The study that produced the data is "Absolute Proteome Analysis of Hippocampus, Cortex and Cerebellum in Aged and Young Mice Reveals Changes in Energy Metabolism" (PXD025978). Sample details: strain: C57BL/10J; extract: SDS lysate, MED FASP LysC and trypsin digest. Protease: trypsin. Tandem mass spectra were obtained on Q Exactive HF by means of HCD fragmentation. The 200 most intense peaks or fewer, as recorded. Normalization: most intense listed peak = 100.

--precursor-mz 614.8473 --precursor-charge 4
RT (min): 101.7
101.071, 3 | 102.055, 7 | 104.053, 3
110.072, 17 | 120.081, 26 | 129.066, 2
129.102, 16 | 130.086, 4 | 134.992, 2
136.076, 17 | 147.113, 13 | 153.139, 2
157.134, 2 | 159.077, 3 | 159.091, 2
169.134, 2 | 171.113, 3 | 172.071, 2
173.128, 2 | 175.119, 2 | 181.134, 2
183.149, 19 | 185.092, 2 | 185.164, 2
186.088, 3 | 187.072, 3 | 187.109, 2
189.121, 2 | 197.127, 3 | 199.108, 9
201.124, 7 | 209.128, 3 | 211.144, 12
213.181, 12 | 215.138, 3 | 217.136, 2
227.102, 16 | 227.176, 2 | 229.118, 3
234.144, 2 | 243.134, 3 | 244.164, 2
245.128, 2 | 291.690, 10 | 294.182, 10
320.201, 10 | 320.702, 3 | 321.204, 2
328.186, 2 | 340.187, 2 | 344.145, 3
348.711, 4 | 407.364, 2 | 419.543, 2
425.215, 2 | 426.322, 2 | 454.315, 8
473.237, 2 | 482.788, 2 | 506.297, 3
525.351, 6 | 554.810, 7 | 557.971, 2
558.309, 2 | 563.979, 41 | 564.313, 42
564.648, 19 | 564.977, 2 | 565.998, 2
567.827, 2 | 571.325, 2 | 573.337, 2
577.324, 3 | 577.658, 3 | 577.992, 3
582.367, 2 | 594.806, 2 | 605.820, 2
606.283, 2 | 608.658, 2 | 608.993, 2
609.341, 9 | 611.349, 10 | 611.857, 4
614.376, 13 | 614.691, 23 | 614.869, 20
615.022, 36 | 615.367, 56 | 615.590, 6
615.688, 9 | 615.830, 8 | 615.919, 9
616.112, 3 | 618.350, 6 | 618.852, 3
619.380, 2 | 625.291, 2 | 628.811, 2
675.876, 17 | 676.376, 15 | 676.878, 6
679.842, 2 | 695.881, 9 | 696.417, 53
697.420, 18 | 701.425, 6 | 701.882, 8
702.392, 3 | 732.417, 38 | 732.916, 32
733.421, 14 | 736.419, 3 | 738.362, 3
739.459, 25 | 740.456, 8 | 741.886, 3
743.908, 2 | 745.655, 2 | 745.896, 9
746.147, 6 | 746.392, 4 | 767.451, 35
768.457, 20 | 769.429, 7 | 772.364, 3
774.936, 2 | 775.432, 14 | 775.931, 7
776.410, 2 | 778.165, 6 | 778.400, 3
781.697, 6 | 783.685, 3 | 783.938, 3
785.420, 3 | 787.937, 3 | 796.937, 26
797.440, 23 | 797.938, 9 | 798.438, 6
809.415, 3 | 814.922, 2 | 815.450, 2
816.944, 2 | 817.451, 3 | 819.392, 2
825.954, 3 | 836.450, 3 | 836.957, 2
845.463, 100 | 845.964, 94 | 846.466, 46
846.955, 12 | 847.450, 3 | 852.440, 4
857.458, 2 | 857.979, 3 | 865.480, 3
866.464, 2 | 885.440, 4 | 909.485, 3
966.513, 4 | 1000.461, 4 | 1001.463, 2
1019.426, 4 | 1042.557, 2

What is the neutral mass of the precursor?
2455.360 Da; that is (m/z − 1.00728) times 4.

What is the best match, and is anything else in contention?
RALIAGGGAPEIELALRLTEYSR - firm, 99%

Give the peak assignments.
845.46 → y14++
845.96 → y14++ iso1
696.42 → b8+
846.47 → y14++ iso2
564.31 → y14+++ iso1
563.98 → y14+++
732.42 → y12++
767.45 → b9+
732.92 → y12++ iso1
796.94 → y13++
739.46 → a9+
797.44 → y13++ iso1
768.46 → b9+ iso1
564.65 → y14+++ iso2
697.42 → b8+ iso1
675.88 → y11++
136.08 → immonium Y
227.10 → internal PE
676.38 → y11++ iso1
733.42 → y12++ iso2
320.20 → b7++
291.69 → b6++
611.35 → y10++
797.94 → y13++ iso2
199.11 → internal PE-CO
609.34 → b13-H2O++
701.88 → b15-NH3++
740.46 → a9+ iso1
454.32 → b4+
102.06 → immonium E
554.81 → y9++
525.35 → b5+
798.44 → y13++ iso3
676.88 → y11++ iso2
348.71 → b8++
966.51 → y18++
909.49 → y16++
197.13 → internal LT-H2O
787.94 → y13-H2O++
101.07 → internal AG-CO
215.14 → internal LT
186.09 → internal AGG
243.13 → internal EI
320.70 → b7++ iso1
425.22 → y3+
129.07 → internal AG
172.07 → internal GGG
426.32 → a4+
245.13 → y2-NH3+
340.19 → internal PEI
582.37 → b6+
175.12 → y1+
321.20 → b7++ iso2
227.18 → internal LI

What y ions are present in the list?
y1, y3, y9, y10, y11, y12, y13, y14, y16 and y18.

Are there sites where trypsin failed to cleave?
2: after R1 and R17.